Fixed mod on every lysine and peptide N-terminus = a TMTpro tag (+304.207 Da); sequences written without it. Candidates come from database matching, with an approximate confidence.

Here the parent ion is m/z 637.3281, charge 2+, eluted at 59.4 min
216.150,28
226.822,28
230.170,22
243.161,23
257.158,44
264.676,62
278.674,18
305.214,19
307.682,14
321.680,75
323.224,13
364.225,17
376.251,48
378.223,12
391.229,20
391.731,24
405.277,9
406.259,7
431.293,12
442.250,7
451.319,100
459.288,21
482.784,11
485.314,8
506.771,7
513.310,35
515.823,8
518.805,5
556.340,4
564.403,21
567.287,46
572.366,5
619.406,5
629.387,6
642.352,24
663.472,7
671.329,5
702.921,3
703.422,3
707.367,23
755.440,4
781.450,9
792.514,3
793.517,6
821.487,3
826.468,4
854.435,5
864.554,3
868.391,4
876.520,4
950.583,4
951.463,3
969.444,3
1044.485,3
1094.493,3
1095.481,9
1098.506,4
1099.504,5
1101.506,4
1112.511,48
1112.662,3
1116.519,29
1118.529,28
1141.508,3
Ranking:
1) TWDFSSAR, 85%
Chemical formula: C51[13C]7H85N13[15N]2O17
Theoretical neutral mass: 1272.6423 Da
Precursor mass error: -0.5 ppm
Source protein: ABC-type transport system involved in gliding motility (gldG, Q6MP41)
Observed mass: 1272.642 Da
Peak assignments:
whole tag: 305.214
b1: 406.259
y5: 567.287
b3: 707.367
b4: 854.435
y7: 868.391

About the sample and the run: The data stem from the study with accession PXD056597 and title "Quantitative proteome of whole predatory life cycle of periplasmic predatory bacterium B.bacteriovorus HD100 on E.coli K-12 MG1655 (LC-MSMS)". Sample: Bdellovibrio bacteriovorus HD100. Sample conditions: strain: HD100 and K-12 MG1655; material: cell pellet; genotype: wild type; medium: Ca/HEPES buffer. Proteins were proteolysed with trypsin. Spectra from Orbitrap Fusion Lumos.